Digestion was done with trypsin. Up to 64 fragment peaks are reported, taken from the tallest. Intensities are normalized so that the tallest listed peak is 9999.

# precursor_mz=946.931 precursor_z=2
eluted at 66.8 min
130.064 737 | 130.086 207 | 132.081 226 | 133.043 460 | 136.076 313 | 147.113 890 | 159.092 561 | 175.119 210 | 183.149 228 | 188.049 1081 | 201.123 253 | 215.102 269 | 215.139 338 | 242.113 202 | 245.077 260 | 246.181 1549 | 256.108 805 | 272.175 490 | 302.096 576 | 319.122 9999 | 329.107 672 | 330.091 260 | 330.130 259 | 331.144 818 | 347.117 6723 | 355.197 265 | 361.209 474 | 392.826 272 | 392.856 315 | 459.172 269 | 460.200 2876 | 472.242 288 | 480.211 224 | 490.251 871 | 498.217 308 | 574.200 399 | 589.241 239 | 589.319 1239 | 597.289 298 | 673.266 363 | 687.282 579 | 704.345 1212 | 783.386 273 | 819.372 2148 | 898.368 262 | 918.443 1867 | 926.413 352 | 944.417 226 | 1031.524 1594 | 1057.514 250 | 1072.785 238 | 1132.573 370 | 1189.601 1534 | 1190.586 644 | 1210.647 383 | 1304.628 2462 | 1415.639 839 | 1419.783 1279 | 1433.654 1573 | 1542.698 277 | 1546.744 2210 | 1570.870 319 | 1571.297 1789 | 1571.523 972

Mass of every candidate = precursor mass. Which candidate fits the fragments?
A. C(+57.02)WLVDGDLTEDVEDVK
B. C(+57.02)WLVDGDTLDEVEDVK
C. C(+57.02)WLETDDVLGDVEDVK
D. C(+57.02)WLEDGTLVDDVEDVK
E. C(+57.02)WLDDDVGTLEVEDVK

The answer is D. The counts of b and y ions that match are 10 for A, 9 for B, 12 for C, 17 for D and 9 for E.

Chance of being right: 99%
Peaks accounted for:
m/z 319.122: a2
m/z 347.117: b2
m/z 460.200: b3
m/z 1304.628: y12
m/z 1546.744: y14
m/z 819.372: y7
m/z 918.443: y8
m/z 1031.524: y9
m/z 1433.654: y13
m/z 246.181: y2
m/z 1189.601: y11
m/z 589.319: y5
m/z 704.345: y6
m/z 147.113: y1
m/z 490.251: y4
m/z 329.107: b2-H2O
m/z 302.096: internal-EDG
m/z 159.092: Imm-W
m/z 361.209: y3
m/z 133.043: a1
m/z 1132.573: y10
m/z 215.139: internal-TL
m/z 472.242: y4-H2O
m/z 215.102: internal-VD
m/z 459.172: internal-DDVE
m/z 245.077: internal-ED
m/z 330.130: internal-VDD
m/z 589.241: b4
m/z 130.086: y1-NH3